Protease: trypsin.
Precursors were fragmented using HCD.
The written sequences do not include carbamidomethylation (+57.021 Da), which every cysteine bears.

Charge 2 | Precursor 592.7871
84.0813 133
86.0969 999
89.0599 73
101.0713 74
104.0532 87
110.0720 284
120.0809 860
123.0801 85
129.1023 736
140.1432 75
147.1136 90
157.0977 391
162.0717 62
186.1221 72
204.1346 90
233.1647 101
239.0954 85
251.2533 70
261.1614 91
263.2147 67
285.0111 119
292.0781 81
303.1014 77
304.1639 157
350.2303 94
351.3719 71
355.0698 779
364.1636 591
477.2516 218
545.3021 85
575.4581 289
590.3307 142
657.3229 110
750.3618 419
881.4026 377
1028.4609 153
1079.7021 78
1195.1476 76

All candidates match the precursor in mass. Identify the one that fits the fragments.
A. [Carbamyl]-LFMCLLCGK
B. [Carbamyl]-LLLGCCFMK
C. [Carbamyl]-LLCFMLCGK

A, namely [Carbamyl]-LFMCLLCGK.

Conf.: confident, 99%
Fragment matches:
| m/z | ion |
|---|---|
| 147.1136 | y1 |
| 204.1346 | y2 |
| 364.1636 | y3 |
| 477.2516 | y4 |
| 590.3307 | y5 |
| 750.3618 | y6 |
| 881.4026 | y7 |
| 1028.4609 | y8 |
| 157.0977 | b1 |
| 304.1639 | b2 |
| 186.1221 | y2-H2O |
| 129.1023 | a1 |
| 292.0781 | int(MC) |
| 84.0813 | imm(K-NH3) |
| 86.0969 | imm(L/I) |
| 104.0532 | imm(M) |
| 120.0809 | imm(F) |